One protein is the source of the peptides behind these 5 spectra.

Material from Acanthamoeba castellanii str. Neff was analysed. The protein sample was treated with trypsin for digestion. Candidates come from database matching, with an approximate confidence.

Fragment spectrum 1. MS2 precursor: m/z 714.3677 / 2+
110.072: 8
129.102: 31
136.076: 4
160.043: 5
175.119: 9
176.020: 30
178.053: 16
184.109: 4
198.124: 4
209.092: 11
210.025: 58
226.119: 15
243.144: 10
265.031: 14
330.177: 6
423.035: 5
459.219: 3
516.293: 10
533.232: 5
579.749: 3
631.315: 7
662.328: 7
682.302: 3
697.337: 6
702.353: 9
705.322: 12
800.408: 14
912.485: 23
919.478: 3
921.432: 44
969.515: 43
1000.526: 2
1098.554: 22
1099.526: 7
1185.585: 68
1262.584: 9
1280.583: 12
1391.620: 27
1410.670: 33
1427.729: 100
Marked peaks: 175.119 is y1; 516.293 is y4; 631.315 is y5; 702.353 is y6; 912.485 is y8; 969.515 is y9; 1098.554 is y10; 1185.585 is y11; 243.144 is b2; 330.177 is b3; 459.219 is b4; 226.119 is b2-NH3; 1427.729 is parent
Proposed peptide: NKSEGPLADNINR
Chance of being right: 0.99

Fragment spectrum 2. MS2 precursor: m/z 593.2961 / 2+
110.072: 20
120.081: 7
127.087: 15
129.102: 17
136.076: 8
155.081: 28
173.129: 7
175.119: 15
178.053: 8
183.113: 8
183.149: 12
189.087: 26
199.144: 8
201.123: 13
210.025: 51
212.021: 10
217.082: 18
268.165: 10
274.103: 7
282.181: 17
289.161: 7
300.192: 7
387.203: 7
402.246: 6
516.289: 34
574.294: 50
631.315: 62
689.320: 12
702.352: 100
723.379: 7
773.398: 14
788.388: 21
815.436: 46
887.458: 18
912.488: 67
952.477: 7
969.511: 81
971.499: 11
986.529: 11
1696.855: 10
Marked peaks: 175.119 is y1; 289.161 is y2; 402.246 is y3; 516.289 is y4; 631.315 is y5; 702.352 is y6; 815.436 is y7; 912.488 is y8; 969.511 is y9; 217.082 is b2; 274.103 is b3; 952.477 is y9-NH3; 189.087 is a2; 127.087 is int. GP-CO; 155.081 is int. GP; 268.165 is int. GPL; 282.181 is int. PLA
Proposed peptide: SEGPLADNINR
Chance of being right: 0.99

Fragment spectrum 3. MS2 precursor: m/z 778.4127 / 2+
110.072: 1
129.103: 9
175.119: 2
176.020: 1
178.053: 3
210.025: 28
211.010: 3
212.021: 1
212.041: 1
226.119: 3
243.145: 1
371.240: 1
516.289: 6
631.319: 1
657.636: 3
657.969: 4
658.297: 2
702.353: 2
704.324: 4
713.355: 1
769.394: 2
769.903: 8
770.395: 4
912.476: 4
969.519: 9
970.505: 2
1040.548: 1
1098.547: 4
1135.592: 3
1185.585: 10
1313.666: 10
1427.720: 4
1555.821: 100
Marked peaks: 175.119 is y1; 516.289 is y4; 631.319 is y5; 702.353 is y6; 912.476 is y8; 969.519 is y9; 1098.547 is y10; 1185.585 is y11; 1313.666 is y12; 1427.720 is y13; 243.145 is b2; 371.240 is b3; 1040.548 is b10; 226.119 is b2-NH3; 769.394 is parent-H2O++; 769.903 is parent-NH3++; 1555.821 is parent
Proposed peptide: KNKSEGPLADNINR
Chance of being right: 0.99

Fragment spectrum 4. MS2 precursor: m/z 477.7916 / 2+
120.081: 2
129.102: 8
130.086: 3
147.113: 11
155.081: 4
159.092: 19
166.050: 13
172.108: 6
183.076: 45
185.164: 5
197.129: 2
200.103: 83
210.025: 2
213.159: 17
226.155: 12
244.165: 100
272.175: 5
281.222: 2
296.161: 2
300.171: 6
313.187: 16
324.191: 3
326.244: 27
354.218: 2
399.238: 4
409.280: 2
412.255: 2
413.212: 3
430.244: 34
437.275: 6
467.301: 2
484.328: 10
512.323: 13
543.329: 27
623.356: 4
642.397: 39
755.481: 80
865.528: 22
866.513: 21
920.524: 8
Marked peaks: 147.113 is y1; 244.165 is y2; 430.244 is y3; 543.329 is y4; 642.397 is y5; 755.481 is y6; 200.103 is b2; 313.187 is b3; 412.255 is b4; 129.102 is y1-H2O; 130.086 is y1-NH3; 226.155 is y2-H2O; 866.513 is y7-NH3; 183.076 is b2-NH3; 296.161 is b3-NH3; 172.108 is a2; 185.164 is int. LV-CO; 213.159 is int. LV; 272.175 is int. LW-CO; 300.171 is int. LW; 326.244 is int. LVL; 399.238 is int. VLW; 512.323 is int. LVLW; 159.092 is imm W
Proposed peptide: AQLVLWPK
Chance of being right: 0.99

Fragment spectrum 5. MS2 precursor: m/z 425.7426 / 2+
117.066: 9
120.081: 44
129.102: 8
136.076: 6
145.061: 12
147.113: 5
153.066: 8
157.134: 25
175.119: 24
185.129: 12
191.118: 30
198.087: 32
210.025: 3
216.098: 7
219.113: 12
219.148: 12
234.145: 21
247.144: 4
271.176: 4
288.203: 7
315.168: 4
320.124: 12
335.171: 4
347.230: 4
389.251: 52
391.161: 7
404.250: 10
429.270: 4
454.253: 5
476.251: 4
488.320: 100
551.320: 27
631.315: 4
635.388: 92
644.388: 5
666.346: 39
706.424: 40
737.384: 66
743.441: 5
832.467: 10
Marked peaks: 175.119 is y1; 288.203 is y2; 389.251 is y3; 488.320 is y4; 635.388 is y5; 706.424 is y6; 145.061 is b2; 216.098 is b3; 271.176 is y2-NH3; 198.087 is b3-H2O; 117.066 is a2; 191.118 is int. AF-CO; 219.113 is int. AF; 219.148 is int. FV-CO; 247.144 is int. FV; 120.081 is imm F
Proposed peptide: GSAFVTLR
Chance of being right: 0.99

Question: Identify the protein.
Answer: 60S ribosomal protein L13 (ACA1_059460, L8GVI2).

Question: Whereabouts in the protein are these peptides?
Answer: KNKSEGPLADNINR (102-115), NKSEGPLADNINR (103-115), SEGPLADNINR (105-115), AQLVLWPK (121-128), GSAFVTLR (178-185).

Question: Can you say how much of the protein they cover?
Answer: Coverage: 30 of 214 residues, 14%.